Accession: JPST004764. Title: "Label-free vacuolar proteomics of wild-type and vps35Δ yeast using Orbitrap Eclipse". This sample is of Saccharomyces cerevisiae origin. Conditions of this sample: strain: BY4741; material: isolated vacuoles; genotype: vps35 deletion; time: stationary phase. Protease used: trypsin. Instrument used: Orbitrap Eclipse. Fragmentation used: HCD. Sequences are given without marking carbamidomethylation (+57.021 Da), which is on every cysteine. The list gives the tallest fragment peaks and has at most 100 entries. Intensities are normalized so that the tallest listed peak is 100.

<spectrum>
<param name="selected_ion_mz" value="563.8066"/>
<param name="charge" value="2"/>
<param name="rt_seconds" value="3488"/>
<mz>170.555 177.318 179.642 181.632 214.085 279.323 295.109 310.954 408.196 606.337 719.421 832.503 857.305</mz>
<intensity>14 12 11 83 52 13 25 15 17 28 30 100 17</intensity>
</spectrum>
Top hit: FM(+15.99)LLNIGFR, probability 90%
Modified residues: oxidation on M2
Chemical formula: C53H83N13O12S
Share of listed intensity explained: 48%
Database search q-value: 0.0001
Protein match: Vacuole transporter chaperone complex subunit 5 (VTC5, P38966)
Taxon: Saccharomyces cerevisiae
Precursor neutral mass: 1125.599 Da
Order not shown by the fragments: F1-M2, N5-R9
Ions assigned: 295.11 is b2 | 408.20 is b3 | 606.34 is y5 | 719.42 is y6 | 832.50 is y7